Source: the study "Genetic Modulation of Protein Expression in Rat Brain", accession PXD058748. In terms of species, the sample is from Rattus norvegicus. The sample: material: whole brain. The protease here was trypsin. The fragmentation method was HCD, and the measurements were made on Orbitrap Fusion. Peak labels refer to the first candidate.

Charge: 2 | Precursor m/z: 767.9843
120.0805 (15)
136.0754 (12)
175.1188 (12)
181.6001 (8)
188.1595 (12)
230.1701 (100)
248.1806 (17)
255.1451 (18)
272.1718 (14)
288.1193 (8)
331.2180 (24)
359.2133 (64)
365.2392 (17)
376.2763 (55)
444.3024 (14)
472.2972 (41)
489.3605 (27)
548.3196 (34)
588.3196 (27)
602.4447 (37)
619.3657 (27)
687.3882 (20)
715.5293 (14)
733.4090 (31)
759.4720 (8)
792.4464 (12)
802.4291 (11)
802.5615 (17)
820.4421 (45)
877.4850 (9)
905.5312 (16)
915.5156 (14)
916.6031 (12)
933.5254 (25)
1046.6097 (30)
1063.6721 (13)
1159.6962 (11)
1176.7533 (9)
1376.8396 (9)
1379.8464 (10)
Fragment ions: 376.2763 -> y1 | 489.3605 -> y2 | 602.4447 -> y3 | 715.5293 -> y4 | 802.5615 -> y5 | 916.6031 -> y6 | 1063.6721 -> y7 | 1176.7533 -> y8 | 359.2133 -> b1 | 472.2972 -> b2 | 619.3657 -> b3 | 733.4090 -> b4 | 820.4421 -> b5 | 933.5254 -> b6 | 1046.6097 -> b7 | 1159.6962 -> b8 | 802.4291 -> b5-18 | 915.5156 -> b6-18 | 331.2180 -> a1 | 444.3024 -> a2 | 792.4464 -> a5 | 905.5312 -> a6 | 759.4720 -> precursor-17^2 | 120.0805 -> F immonium | 230.1701 -> intact tag
Best match: [+229.1629]-ELFNSILLK[+229.1629]
Match confidence: near certain, 99%
Modifications: a TMT 6/10/11-plex tag on the N-terminus and a TMT 6/10/11-plex tag on K9 | Monoisotopic mass: 1533.9536 Da | Cleavages seen: 8 of 8 | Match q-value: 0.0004 | Species: Rattus norvegicus | Order taken from the database: none